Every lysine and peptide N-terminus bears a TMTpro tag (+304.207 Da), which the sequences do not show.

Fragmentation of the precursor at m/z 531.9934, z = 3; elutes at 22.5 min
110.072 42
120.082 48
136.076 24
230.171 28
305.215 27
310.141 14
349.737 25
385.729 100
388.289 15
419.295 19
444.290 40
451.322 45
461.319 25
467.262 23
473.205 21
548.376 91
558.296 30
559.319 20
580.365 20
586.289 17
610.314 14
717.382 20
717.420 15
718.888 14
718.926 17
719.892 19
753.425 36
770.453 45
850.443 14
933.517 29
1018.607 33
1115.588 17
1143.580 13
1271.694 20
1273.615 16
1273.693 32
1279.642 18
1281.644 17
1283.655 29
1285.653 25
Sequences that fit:
1. RPPDYIPK [very high]
Chemical formula: C62[13C]14H122N14[15N]4O18; Calculated mass: 1592.9536 Da; Precursor error: +3.0 ppm; From protein: Afadin (Afdn, Q9QZQ1); Position in protein: 346-353; Organism: Mus musculus; Order not fixed by the main ion series: P2-D4
Marked peaks: 385.729 b4++, 548.376 y2, 451.322 y1, 770.453 b4, 753.425 b4-NH3, 933.517 b5, 305.215 cleaved tag, 461.319 b1, 136.076 Y immonium, 467.262 b5++, 473.205 internal PPDY, 586.289 internal PPDYI, 310.141 internal PPD

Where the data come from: Origin (species): Mus musculus. Experimental condition: run type: fraction series; material: liver; fraction: 48. The digest was prepared with trypsin. Mass spectrometer: Orbitrap Exploris 480. Fragmentation method: HCD.